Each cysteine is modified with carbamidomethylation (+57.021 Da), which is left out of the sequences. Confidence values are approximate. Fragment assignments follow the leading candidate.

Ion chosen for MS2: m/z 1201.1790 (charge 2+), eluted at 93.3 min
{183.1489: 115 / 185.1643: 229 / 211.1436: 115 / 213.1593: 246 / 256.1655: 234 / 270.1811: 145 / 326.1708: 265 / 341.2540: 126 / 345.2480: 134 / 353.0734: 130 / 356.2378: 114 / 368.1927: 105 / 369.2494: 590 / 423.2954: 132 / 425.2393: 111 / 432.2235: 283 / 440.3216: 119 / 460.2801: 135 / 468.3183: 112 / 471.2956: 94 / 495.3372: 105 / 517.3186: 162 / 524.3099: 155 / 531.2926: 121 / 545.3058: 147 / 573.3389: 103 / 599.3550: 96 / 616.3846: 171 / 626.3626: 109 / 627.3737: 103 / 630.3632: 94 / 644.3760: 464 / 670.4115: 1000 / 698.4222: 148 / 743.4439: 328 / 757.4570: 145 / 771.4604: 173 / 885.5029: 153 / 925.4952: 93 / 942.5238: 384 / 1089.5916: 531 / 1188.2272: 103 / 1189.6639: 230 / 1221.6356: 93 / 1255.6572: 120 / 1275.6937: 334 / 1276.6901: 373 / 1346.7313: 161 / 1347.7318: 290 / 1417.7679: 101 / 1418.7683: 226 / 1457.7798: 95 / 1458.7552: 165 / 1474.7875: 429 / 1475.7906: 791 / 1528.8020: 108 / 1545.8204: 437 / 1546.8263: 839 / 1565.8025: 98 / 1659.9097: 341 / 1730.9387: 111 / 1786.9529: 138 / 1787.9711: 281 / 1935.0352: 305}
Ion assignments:
345.2480 → y3+
460.2801 → y4+
670.4115 → y6+
771.4604 → y7+
885.5029 → y8+
942.5238 → y9+
1089.5916 → y10+
1275.6937 → y12+
1346.7313 → y13+
1417.7679 → y14+
1474.7875 → y15+
1545.8204 → y16+
1786.9529 → y19+
213.1593 → b2+
369.2494 → b4+
468.3183 → b5+
743.4439 → b8+
925.4952 → y9-NH3+
1528.8020 → y16-NH3+
185.1643 → a2+
341.2540 → a4+
440.3216 → a5+
183.1489 → internal PL-CO
211.1436 → internal PL
256.1655 → internal VVG
326.1708 → internal PLD
425.2393 → internal PLDV
524.3099 → internal PLDVV
1276.6901 → y12+ iso1
1787.9711 → y19+ iso1
Sequences that fit:
  LVVGVFGAIAGAASVFGNTPLDVVK 98%
Mods: none
Formula: C112H181N27O31
Monoisotopic mass: 2400.3417 Da
Intensity explained: 53%
Cleavages seen: 17 of 24
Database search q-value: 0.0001
Taxon: Drosophila melanogaster
Measured neutral mass: 2400.343 Da
Order not shown by the fragments: L1-V2, V3-G4, G7-A8, S14-V15, P20-L21, V23-K25

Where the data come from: Species sampled: Drosophila melanogaster. The sample: material: ovary; genotype: transgenic Zucchini-TurboID; treatment: bait: Zucchini-TurboID; extract: streptavidin-enriched biotinylated peptides. The proteins had been digested by trypsin. Instrument = Orbitrap Eclipse; fragmentation = HCD.